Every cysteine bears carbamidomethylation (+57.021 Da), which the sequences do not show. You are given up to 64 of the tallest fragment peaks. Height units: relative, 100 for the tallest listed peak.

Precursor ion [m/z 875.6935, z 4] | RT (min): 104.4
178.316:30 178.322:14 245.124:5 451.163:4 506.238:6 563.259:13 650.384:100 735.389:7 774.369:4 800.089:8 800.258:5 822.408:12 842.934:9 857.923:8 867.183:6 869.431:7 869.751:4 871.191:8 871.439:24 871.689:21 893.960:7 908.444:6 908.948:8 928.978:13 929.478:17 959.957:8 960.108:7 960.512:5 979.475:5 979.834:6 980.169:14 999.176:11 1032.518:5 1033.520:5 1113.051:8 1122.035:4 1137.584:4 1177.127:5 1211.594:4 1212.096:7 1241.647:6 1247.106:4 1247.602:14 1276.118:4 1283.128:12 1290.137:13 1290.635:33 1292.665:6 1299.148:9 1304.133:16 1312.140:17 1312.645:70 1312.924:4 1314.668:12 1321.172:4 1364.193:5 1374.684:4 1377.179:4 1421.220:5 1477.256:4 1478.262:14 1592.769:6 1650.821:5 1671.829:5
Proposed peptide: KEYPNVNIQIQAAGSATAPPALTEGTSNLGPM(+15.99)SR 0.90
Modified residues: oxidation on M32; Formula: C149H243N43O52S; Cleavages seen: 13 of 33; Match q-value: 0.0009; Measured neutral mass: 3498.745 Da
Peak labels: 245.12 y2-NH3, 506.24 y4, 563.26 y5, 735.39 b13²⁺, 774.37 z7, 822.41 y16²⁺, 842.93 b16²⁺, 857.92 y17²⁺, 871.19 prec-H2O⁴⁺, 871.44 prec-NH3⁴⁺, 871.69 prec-NH3⁴⁺ M+1, 908.44 y18²⁺, 908.95 y18²⁺ M+1, 928.98 b18²⁺, 929.48 b18²⁺ M+1, 979.48 z20²⁺, 1177.13 c23²⁺, 1241.65 c24²⁺, 1314.67 y13-CH4SO, 1364.19 c27²⁺, 1377.18 z28²⁺, 1421.22 c28²⁺, 1671.83 c33²⁺

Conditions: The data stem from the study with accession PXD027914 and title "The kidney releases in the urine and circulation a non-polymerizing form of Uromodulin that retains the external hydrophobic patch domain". Sample details: organism: Homo sapiens; method: Orbitrap Fusion Lumos, trypsin digest, EThcD. Enzyme used for proteolysis: trypsin. Fragmentation used: EThcD.